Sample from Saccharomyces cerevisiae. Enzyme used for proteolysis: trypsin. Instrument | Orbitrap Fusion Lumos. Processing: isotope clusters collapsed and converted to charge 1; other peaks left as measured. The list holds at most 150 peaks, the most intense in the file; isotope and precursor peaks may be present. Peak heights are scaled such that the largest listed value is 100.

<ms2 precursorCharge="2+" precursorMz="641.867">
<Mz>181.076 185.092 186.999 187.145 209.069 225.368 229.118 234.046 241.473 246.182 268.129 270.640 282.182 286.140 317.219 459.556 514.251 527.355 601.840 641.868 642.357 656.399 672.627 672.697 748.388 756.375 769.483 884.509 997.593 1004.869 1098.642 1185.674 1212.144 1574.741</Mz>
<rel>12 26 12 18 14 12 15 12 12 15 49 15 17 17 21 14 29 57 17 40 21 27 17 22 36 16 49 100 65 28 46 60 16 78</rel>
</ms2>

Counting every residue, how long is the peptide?
12 residues.

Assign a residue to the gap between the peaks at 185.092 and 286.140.
It works out to 101.048, which fits threonine (T) (residue mass 101.048).

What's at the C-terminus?
It is lysine (K).

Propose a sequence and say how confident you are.
PSTLDIEPIAVK
Confidence: very high, 99%

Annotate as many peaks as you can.
b2 at 185.092, internal-LD at 229.118, y2 at 246.182, b3-H2O at 268.129, internal-PIA at 282.182, b3 at 286.140, y3 at 317.219, b5 at 514.251, y5 at 527.355, precursor^2 at 641.868, y6 at 656.399, b7 at 756.375, y7 at 769.483, y8 at 884.509, y9 at 997.593, y10 at 1098.642, y11 at 1185.674